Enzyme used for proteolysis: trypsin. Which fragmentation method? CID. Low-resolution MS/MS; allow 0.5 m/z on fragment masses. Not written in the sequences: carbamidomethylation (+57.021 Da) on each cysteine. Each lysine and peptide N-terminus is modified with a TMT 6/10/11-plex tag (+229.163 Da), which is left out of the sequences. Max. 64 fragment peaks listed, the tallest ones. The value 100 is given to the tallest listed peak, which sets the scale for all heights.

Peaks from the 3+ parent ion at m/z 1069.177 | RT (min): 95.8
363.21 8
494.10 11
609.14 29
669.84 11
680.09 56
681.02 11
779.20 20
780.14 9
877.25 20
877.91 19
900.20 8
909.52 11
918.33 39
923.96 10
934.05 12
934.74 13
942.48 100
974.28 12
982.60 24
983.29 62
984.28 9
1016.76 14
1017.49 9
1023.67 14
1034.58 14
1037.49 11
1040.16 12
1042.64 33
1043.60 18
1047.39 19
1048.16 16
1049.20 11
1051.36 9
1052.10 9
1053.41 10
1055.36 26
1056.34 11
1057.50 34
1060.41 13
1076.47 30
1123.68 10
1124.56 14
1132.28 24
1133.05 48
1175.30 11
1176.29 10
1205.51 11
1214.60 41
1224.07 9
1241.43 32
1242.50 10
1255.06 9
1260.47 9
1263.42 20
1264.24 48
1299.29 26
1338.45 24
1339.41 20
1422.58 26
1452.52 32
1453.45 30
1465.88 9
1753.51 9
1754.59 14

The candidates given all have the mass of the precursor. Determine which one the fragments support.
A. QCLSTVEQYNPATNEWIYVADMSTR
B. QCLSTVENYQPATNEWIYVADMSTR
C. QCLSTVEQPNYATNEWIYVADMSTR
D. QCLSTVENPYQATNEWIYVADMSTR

The answer is A.

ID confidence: 99%
Matched peaks: 494.10: y4, 609.14: y5, 680.09: y6, 779.20: y7, 942.48: y8, 1055.36: y9, 1241.43: y10, 877.25: y15^2, 934.74: y16^2, 1047.39: b7, 1175.30: b8, 1338.45: b9, 669.84: b9^2, 1452.52: b10, 983.29: b15^2, 1132.28: b17^2, 1263.42: b19^2, 1299.29: b20^2, 1422.58: b22^2, 909.52: b14-H2O^2, 918.33: b6 or b14^2, 681.02: y6+i, 780.14: y7+i, 1056.34: y9+i, 1176.29: b8+i, 1242.50: y10+i, 1339.41: b9+i, 1453.45: b10+i